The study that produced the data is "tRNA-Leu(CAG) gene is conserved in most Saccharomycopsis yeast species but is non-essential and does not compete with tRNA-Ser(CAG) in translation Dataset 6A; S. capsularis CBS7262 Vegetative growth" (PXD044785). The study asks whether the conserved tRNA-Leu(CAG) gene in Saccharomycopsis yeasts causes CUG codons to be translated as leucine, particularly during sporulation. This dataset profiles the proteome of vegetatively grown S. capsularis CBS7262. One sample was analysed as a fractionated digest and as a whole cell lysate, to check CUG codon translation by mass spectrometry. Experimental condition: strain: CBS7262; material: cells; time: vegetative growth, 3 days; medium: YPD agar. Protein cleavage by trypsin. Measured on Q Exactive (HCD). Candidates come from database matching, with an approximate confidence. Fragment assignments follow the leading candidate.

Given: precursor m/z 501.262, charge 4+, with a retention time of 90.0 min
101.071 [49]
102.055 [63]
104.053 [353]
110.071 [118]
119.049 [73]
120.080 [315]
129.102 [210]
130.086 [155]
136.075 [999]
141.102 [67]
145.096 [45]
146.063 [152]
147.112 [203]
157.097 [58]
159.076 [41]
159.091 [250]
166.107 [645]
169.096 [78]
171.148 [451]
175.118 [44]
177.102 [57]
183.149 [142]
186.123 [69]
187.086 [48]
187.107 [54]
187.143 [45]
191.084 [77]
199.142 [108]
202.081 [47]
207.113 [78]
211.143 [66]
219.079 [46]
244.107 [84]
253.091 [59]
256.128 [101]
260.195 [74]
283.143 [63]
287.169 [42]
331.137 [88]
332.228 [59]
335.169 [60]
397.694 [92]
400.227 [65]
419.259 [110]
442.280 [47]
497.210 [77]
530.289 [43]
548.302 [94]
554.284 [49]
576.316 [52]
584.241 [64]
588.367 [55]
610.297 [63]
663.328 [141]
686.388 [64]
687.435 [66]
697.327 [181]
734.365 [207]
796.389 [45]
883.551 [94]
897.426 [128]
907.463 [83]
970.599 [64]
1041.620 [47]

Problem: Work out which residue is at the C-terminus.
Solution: Lysine, written K.

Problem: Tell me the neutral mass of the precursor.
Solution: That works out to 2001.019 Da: (m/z − 1.00728) × 4.

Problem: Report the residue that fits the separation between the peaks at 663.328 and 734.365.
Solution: The residue mass of alanine (A) is 71.037, which matches the gap of 71.037.

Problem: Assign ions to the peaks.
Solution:
mz,ion
147.11,y1 +K
332.23,y2 +K[Carbamidomethyl]
419.26,y3 +S
548.30,y4 +E
663.33,y5 +D
734.37,y6 +A
897.43,y7 +Y
554.28,y9++ +PL
199.14,b2 +VV
530.29,b5 +SPF
129.10,y1-H2O
130.09,y1-NH3
171.15,a2
169.10,internal VS-H2O
183.15,internal IP-CO
187.11,internal VS
211.14,internal IP
253.09,internal HD
497.21,internal PFHD
610.30,internal PFHDI
102.06,imm(E)
110.07,imm(H)
120.08,imm(F)
136.08,imm(Y)

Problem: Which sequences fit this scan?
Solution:
1) VVSPFHDIPLYADESK[Carbamidomethyl]K	90%

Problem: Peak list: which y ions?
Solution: y1, y2, y3, y4, y5, y6, y7 and y9.